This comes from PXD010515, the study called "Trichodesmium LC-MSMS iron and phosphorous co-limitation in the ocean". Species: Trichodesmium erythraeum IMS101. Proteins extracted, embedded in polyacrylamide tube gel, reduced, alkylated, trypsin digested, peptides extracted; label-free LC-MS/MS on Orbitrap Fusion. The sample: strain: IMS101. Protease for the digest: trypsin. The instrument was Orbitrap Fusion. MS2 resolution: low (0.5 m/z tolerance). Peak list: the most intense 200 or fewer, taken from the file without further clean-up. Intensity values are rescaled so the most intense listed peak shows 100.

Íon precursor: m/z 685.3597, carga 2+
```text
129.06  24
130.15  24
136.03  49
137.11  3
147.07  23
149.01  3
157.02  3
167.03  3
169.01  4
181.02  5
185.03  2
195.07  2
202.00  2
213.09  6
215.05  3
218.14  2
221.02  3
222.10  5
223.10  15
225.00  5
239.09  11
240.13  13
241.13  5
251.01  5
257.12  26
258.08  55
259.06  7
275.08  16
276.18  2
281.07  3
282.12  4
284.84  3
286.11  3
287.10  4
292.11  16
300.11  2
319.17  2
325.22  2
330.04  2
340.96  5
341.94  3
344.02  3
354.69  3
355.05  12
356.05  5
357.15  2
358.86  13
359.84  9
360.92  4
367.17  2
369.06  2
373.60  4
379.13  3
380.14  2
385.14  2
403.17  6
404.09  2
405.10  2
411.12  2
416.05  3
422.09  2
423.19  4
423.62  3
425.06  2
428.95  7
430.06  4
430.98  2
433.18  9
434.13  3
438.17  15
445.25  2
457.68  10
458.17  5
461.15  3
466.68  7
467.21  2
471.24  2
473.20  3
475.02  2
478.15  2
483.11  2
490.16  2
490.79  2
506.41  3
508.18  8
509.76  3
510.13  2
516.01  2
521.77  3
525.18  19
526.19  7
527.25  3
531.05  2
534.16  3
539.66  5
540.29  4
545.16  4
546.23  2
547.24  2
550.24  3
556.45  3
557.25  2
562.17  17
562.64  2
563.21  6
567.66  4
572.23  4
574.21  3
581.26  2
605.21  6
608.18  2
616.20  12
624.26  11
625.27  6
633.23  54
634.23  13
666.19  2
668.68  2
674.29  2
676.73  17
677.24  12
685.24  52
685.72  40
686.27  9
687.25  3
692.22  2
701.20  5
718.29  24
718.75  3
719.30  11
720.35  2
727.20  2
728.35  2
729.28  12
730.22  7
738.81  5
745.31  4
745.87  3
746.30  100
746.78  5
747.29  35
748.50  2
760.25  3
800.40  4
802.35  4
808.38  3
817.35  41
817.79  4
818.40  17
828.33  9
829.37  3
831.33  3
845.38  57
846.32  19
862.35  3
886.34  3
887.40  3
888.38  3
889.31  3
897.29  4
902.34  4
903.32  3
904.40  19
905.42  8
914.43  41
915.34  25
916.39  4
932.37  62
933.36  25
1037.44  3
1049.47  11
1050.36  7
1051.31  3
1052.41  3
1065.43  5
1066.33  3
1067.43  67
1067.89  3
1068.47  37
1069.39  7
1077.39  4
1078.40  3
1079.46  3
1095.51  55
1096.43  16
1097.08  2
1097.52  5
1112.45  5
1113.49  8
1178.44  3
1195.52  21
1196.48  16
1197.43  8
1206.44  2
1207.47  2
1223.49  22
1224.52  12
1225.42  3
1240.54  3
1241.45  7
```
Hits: {"RFEEAIVSYQK": "99%"}
Chemical formula: C62H96N16O19 | Monoisotopic mass: 1368.7038 Da | Error: +0.8 ppm | Bond coverage: 8 of 10 | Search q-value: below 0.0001 | Observed mass: 1368.705 Da
What each peak is: 129.06 is a1 or y1-18 | 136.03 is imm. Y | 147.07 is y1 | 257.12 is y2-18 | 258.08 is y2-17 | 275.08 is y2 | 286.11 is b2-18 | 287.10 is b2-17 | 433.18 is b3 | 434.13 is b3+i | 438.17 is y3 | 508.18 is y4-17 | 525.18 is y4 | 526.19 is y4+i | 545.16 is b4-17 | 546.23 is b4-17+i | 562.17 is b4 | 616.20 is b5-17 | 624.26 is y5 | 625.27 is y5+i | 633.23 is b5 | 634.23 is b5+i | 718.29 is a6 | 729.28 is b6-17 | 730.22 is b6-17+i | 746.30 is b6 | 808.38 is y7 | 828.33 is b7-17 | 829.37 is b7-17+i | 845.38 is b7 | 846.32 is b7+i | 904.40 is a8 | 914.43 is b8-18 | 932.37 is b8 | 933.36 is b8+i | 1049.47 is y9-17 | 1050.36 is y9-17+i | 1095.51 is b9 | 1096.43 is b9+i | 1195.52 is y10-18 or a10 | 1223.49 is b10 | 1224.52 is b10+i